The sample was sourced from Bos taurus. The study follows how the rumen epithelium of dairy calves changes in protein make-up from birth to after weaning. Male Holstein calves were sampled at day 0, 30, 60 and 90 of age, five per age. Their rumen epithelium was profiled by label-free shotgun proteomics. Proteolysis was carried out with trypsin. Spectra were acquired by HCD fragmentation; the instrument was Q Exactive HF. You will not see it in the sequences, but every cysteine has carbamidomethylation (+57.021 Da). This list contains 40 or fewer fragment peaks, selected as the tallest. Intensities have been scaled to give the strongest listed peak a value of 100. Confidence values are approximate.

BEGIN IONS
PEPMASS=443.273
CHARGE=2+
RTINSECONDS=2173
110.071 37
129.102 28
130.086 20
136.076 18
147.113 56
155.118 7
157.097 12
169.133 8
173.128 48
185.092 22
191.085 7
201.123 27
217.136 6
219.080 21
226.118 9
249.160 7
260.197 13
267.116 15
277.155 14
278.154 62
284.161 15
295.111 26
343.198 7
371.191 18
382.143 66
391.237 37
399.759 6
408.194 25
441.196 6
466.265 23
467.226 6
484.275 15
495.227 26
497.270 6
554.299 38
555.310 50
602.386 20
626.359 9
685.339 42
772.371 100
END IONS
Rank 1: ELQLAALK
Confidence in the match: 99%
Modified residues: none
Formula: C40H72N10O12
Monoisotopic mass: 884.5331 Da
Bond coverage: 5 of 7
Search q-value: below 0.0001
Protein: ATPase inhibitor, mitochondrial (G3MXH9)
Order not fixed by the main ion series: E1-Q3
Labelled peaks:
147.113: y1
555.310: b5
129.102: y1-H2O
466.265: b4-H2O
130.086: y1-NH3
371.191: b3
484.275: b4
260.197: y2
626.359: b6
343.198: a3
Likely also present: LSMYLMK/2 at m/z 443.23, with b2 201.123, y2 278.154, y3 391.237, b4 495.227, y4 554.299, y5 685.339, y6 772.371